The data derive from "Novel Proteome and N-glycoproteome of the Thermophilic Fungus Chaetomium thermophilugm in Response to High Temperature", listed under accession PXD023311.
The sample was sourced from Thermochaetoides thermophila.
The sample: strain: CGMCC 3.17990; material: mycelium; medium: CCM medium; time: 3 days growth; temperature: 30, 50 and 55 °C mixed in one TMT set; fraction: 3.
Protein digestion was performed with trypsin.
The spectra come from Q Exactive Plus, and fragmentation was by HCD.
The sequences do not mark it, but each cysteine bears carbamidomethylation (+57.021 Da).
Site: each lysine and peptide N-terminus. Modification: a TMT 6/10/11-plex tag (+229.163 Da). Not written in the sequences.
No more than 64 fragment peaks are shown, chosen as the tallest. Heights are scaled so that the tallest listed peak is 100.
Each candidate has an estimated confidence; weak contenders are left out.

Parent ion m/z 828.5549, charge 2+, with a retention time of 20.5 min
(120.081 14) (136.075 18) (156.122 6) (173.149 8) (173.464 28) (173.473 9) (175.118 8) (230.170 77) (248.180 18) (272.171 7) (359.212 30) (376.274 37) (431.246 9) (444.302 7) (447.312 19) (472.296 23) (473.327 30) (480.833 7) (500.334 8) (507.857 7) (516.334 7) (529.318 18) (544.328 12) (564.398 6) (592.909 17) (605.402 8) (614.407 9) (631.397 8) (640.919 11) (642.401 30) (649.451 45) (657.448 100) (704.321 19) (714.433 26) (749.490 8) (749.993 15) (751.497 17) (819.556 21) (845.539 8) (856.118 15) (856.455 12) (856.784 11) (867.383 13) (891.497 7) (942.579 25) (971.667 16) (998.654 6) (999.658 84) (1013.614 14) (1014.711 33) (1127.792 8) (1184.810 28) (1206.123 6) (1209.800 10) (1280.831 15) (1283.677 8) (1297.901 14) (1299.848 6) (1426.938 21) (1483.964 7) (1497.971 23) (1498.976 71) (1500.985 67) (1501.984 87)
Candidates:
1. ELGIKPLAK, 99%
Modified residues: only the fixed ones
Theoretical neutral mass: 1655.0954 Da
Explained intensity: 50%
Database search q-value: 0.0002
Protein match: acetyl-CoA C-acetyltransferase (CTHT_0054890, G0SBV1)
Protein's organism: Chaetomium thermophilum
Measured neutral mass: 1655.095 Da
Order not fixed by the main ion series: P6-L7
Explained peaks: 657.45 (y4), 999.66 (b5), 230.17 (whole tag), 649.45 (y8++), 376.27 (y1), 1014.71 (y5), 642.40 (b4), 359.21 (b1), 1184.81 (y7), 472.30 (b2), 819.56 (p-H2O++), 447.31 (y2), 529.32 (b3), 592.91 (y7++), 971.67 (a5), 1280.83 (b8), 1297.90 (y8), 640.92 (b8++), 1209.80 (b7), 614.41 (a4), 1127.79 (y6), 500.33 (b5++), 605.40 (b7++), 507.86 (y5++), 444.30 (a2), 564.40 (y6++)
Likely co-fragmented peptide: NSLVAPTISAPK, charge 2, m/z 828.51; its peaks: 431.25 (b2), 473.33 (y2), 544.33 (b3), 631.40 (y4), 714.43 (b5), 942.58 (y7), 1013.61 (y8)